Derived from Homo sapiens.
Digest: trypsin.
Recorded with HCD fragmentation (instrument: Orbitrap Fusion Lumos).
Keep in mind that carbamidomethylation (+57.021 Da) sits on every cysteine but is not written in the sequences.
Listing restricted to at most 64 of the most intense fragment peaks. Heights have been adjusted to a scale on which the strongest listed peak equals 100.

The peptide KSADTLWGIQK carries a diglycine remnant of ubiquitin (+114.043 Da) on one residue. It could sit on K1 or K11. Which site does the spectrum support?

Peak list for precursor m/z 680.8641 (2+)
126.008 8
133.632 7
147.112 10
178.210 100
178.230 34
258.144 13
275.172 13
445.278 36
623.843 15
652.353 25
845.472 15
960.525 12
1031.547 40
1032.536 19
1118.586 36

It is on K1, making the peptide K[+114.0429]SADTLWGIQK. The ions y_4+ at 445.278, y_9+ at 1031.547 and y_10+ at 1118.586 fit K1 and not K11.

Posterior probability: 0.99
Ions assigned: 147.112 (y_1+); 275.172 (y_2+); 445.278 (y_4+); 845.472 (y_7+); 960.525 (y_8+); 1031.547 (y_9+); 1118.586 (y_10+); 258.144 (y_2-NH3+)